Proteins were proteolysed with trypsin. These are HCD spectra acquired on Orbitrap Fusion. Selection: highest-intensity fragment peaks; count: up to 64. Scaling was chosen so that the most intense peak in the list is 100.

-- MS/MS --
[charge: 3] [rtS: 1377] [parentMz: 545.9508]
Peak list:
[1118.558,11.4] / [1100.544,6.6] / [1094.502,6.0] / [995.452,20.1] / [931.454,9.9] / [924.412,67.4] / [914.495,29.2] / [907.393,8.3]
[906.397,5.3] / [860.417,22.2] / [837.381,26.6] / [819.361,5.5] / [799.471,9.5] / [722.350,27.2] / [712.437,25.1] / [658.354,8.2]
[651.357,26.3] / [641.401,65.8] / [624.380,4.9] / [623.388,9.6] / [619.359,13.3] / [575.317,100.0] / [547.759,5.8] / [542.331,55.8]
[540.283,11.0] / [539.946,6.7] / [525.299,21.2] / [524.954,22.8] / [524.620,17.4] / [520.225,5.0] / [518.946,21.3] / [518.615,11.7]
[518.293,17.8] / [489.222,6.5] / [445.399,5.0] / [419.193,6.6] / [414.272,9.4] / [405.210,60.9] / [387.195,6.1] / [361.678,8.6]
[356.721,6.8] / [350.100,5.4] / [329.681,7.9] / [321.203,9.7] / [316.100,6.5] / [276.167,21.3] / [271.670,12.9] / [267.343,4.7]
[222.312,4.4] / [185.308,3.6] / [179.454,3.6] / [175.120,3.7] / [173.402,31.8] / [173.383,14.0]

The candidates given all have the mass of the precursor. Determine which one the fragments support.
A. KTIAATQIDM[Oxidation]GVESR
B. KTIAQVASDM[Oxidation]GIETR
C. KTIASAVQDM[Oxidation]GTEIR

Option B.

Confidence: confident, 99%
Fragment matches: 575.32 (y5) | 924.41 (y8) | 641.40 (b6) | 405.21 (y3) | 542.33 (b5) | 914.50 (b9) | 722.35 (y6) | 837.38 (y7) | 712.44 (b7) | 524.95 (parent-64(3+) iso1) | 860.42 (y8-64) | 276.17 (y2) | 525.30 (b5-17) | 995.45 (y9) | 518.29 (y4) | 524.62 (parent-64(3+)) | 271.67 (b5(2+)) | 1118.56 (b11) | 540.28 (parent-17(3+)) | 931.45 (y9-64) | 321.20 (b6(2+)) | 623.39 (b6-18) | 799.47 (b8) | 414.27 (b4) | 361.68 (y6(2+)) | 907.39 (y8-17) | 658.35 (y6-64) | 329.68 (y6-64(2+)) | 356.72 (b7(2+)) | 539.95 (parent-18(3+)) | 1100.54 (b11-18) | 419.19 (y7(2+)) | 489.22 (y9-18(2+)) | 387.20 (y3-18) | 547.76 (y10(2+)) | 819.36 (y7-18) | 350.10 (internal-SDM[Oxidation]) | 906.40 (y8-18) | 624.38 (b6-17) | 175.12 (y1)